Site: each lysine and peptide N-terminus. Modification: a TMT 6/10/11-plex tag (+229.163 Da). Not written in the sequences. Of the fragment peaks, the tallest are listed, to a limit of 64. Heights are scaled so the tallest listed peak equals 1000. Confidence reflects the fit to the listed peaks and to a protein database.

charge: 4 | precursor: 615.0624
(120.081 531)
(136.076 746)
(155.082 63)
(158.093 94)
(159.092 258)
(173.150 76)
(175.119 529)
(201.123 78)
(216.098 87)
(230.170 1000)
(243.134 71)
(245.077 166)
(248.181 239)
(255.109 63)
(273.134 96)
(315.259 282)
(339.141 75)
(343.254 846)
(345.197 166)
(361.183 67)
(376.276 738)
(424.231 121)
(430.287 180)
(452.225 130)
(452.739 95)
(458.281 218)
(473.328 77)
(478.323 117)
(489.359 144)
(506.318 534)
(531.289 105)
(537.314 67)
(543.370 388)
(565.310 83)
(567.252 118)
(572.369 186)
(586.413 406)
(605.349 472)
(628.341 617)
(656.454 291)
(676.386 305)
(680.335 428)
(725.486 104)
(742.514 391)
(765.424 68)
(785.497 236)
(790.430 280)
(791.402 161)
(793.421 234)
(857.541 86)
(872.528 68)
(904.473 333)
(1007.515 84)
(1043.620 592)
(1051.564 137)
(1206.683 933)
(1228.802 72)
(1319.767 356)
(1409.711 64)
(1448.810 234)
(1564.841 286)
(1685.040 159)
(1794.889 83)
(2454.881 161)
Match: DLFANNVLSGGTTM[Oxidation]YPGIADR [firm]
Modifications: oxidation on M14 | Formula: C104[13C]4H170N27[15N]O35S | Calculated monoisotopic mass: 2456.2209 Da | Precursor error: -0.2 ppm | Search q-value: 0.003 | Measured neutral mass: 2456.220 Da | Stretches of unproven order: V7-M14, G17-I18, A19-D20
Peak labels:
(120.081 531) = immonium F
(136.076 746) = immonium Y
(155.082 63) = unassigned
(158.093 94) = y1-NH3
(159.092 258) = unassigned
(173.150 76) = unassigned
(175.119 529) = y1
(201.123 78) = unassigned
(216.098 87) = internal GGT
(230.170 1000) = whole tag
(243.134 71) = unassigned
(245.077 166) = unassigned
(248.181 239) = unassigned
(255.109 63) = unassigned
(273.134 96) = unassigned
(315.259 282) = unassigned
(339.141 75) = unassigned
(343.254 846) = unassigned
(345.197 166) = b1
(361.183 67) = y3
(376.276 738) = unassigned
(424.231 121) = unassigned
(430.287 180) = a2
(452.225 130) = unassigned
(452.739 95) = unassigned
(458.281 218) = b2
(473.328 77) = unassigned
(478.323 117) = unassigned
(489.359 144) = unassigned
(506.318 534) = unassigned
(531.289 105) = y5
(537.314 67) = unassigned
(543.370 388) = unassigned
(565.310 83) = unassigned
(567.252 118) = unassigned
(572.369 186) = unassigned
(586.413 406) = unassigned
(605.349 472) = b3
(628.341 617) = y6
(656.454 291) = unassigned
(676.386 305) = b4
(680.335 428) = unassigned
(725.486 104) = unassigned
(742.514 391) = unassigned
(765.424 68) = unassigned
(785.497 236) = unassigned
(790.430 280) = b5
(791.402 161) = y7
(793.421 234) = unassigned
(857.541 86) = unassigned
(872.528 68) = unassigned
(904.473 333) = b6
(1007.515 84) = unassigned
(1043.620 592) = unassigned
(1051.564 137) = unassigned
(1206.683 933) = unassigned
(1228.802 72) = unassigned
(1319.767 356) = unassigned
(1409.711 64) = unassigned
(1448.810 234) = unassigned
(1564.841 286) = unassigned
(1685.040 159) = unassigned
(1794.889 83) = unassigned
(2454.881 161) = unassigned

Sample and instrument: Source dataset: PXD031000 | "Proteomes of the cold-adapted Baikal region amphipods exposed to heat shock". Peptides were generated by digestion with trypsin. What were the spectra measured on? Q Exactive. Note that fragments of known charge are reported as if singly charged.